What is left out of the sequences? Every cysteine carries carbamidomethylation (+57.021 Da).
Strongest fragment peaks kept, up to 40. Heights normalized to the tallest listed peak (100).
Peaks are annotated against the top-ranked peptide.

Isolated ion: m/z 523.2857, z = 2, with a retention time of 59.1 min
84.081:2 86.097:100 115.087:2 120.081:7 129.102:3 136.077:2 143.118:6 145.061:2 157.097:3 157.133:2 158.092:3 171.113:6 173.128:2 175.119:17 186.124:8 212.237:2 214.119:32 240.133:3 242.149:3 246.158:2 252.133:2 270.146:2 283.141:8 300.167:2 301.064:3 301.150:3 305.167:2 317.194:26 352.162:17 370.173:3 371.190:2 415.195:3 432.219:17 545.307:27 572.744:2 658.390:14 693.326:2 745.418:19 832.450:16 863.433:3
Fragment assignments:
- 175.119: y1
- 246.158: y2
- 317.194: y3
- 432.219: y4
- 545.307: y5
- 658.390: y6
- 745.418: y7
- 832.450: y8
- 214.119: b2
- 301.150: b3
- 158.092: y1-NH3
- 300.167: y3-NH3
- 415.195: y4-NH3
- 283.141: b3-H2O
- 370.173: b4-H2O
- 186.124: a2
- 86.097: immonium L/I
Sequence: [Carbamyl]-GLSSILDAAR, probability 99%
PTMs: carbamylation on the N-terminus
Formula: C43H76N14O16
Mass error: +0.5 ppm
Explained intensity: 79%
Backbone bonds with an ion: 8 of 9
Neutral mass: 1044.557 Da
Residues the ladder does not order: G1-L2

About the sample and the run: Species: Homo sapiens. The sample: material: lung tissue; clinical group: lung squamous cell carcinoma tumor; method: label-free LC-MS/MS, Q Exactive, basic reversed-phase fractionation; fraction: bRPLC fraction 12. The protein sample was treated with trypsin for digestion. Fragmentation | HCD.